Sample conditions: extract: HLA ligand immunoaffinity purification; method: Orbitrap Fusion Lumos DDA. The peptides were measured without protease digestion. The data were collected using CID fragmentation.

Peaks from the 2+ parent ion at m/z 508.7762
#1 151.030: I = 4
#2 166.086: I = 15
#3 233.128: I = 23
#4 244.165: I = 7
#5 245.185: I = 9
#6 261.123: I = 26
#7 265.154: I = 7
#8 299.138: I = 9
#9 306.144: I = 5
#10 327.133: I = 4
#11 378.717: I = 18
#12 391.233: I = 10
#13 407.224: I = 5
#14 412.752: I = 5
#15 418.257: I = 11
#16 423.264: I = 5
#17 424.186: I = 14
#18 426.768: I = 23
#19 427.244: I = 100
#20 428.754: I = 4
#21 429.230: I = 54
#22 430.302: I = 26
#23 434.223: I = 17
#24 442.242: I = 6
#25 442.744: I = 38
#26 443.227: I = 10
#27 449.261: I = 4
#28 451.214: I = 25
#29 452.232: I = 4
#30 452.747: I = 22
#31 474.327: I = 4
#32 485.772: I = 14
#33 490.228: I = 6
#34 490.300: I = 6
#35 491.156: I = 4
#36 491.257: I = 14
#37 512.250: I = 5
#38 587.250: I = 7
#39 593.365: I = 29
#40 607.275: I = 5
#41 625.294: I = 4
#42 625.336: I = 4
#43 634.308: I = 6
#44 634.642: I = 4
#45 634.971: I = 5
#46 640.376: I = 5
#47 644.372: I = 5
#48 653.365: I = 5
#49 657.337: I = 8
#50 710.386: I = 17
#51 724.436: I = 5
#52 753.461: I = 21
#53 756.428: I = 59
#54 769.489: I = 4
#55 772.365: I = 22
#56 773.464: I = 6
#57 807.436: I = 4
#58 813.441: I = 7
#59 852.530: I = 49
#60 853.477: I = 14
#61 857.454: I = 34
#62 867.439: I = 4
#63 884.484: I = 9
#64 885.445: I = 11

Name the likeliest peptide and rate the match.
#1 YPYYGKLL [99%]

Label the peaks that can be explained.
427.244 (y7++), 756.428 (y6), 857.454 (a7), 593.365 (y5), 261.123 (b2), 430.302 (y4), 233.128 (a2), 772.365 (b6), 378.717 (y6++), 434.223 (b7-H2O++), 853.477 (y7), 424.186 (b3), 885.445 (b7), 443.227 (b7++), 299.138 (int YY-CO), 245.185 (y2), 587.250 (b4), 512.250 (int YYGK), 327.133 (int YY), 867.439 (b7-H2O)

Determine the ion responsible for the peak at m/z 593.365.
m/z 593.365 is due to y5, that is, the last 5 residues (YGKLL), charge 1+.

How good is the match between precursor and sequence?
The computed m/z is 508.7762; the error is therefore 0.0 ppm.

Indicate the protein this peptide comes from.
Sodium/potassium-transporting ATPase subunit beta-1 (ATP1B1, P05026), residues 243 to 250.